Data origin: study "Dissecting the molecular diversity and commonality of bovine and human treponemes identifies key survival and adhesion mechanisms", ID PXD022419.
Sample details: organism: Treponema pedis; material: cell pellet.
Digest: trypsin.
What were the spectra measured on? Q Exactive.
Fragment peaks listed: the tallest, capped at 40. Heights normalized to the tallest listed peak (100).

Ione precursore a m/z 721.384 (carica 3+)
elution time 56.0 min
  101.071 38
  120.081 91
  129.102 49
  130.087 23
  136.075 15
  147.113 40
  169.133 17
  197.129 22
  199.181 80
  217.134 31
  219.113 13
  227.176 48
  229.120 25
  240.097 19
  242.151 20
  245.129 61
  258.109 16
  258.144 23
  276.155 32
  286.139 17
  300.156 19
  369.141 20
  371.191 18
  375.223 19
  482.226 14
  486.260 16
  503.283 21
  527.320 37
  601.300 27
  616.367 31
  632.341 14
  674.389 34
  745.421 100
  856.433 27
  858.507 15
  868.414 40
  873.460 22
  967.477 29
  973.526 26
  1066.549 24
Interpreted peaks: {"imm Q": 101.071, "imm F": 120.081, "y1-H2O": 129.102, "y1-NH3": 130.087, "y1": 147.113, "internal LI-CO": 199.181, "internal FA": 219.113, "internal LI": 227.176, "internal DL": 229.120, "internal QE-H2O": 240.097, "internal LQ": 242.151, "internal QE": 258.109, "y2-H2O": 258.144, "y2": 276.155, "internal GDL": 286.139, "internal ALD": 300.156, "internal QEL": 371.191, "y3": 375.223, "y4-NH3": 486.260, "y4": 503.283, "b5": 527.320, "y5": 616.367, "b6": 674.389, "b7": 745.421, "y7-NH3": 856.433, "b8": 858.507, "y7": 873.460, "b9": 973.526}
Assignment: KGDLIFALDSTQQELQVEK
P(correct): 99%
Runners-up: none close
Modifications: none
Intensity explained: 74%
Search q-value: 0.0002
Protein match: RND family efflux transporter MFP subunit (TPE_0413, S6A7Y8)
Location: 99-117
Neutral mass: 2161.130 Da